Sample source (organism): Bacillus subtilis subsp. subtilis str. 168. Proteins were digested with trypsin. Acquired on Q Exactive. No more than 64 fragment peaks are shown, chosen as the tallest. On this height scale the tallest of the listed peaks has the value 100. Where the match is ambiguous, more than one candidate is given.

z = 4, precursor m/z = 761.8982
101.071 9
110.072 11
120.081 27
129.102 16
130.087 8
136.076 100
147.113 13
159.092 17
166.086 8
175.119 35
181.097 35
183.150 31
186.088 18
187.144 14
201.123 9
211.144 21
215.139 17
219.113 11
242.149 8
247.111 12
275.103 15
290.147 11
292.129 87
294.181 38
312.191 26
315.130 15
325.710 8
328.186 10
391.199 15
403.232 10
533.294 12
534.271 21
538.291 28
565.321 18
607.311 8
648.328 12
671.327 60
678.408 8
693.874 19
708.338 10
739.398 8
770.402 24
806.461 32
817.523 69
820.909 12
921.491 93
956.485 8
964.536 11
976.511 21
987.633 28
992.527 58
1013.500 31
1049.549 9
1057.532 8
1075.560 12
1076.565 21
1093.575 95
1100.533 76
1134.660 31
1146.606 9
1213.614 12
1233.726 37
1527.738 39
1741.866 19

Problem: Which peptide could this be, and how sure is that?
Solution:
1) IGRTHLQDATPLTLGQEISGWVHMLDR: confident, 99%

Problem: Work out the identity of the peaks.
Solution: 175.119 y1, 290.147 y2, 403.232 y3, 534.271 y4, 671.327 y5, 770.402 y6, 956.485 y7, 1013.500 y8, 1100.533 y9, 1213.614 y10, 607.311 y10++, 1527.738 y13, 820.909 y14++, 1741.866 y15, 976.511 y17++, 565.321 b5, 678.408 b6, 806.461 b7, 921.491 b8, 992.527 b9, 1093.575 b10, 1075.560 b10-H2O, 538.291 b10-H2O++, 693.874 b13-H2O++, 964.536 a9, 183.150 PL-CO internal, 186.088 GQ internal, 187.144 LT-CO internal, 201.123 IS internal, 211.144 PL internal, 215.139 LT internal, 242.149 LQ internal, 294.181 TPL-H2O internal, 312.191 TPL internal, 315.130 QDA internal, 101.071 imm. Q, 110.072 imm. H, 159.092 imm. W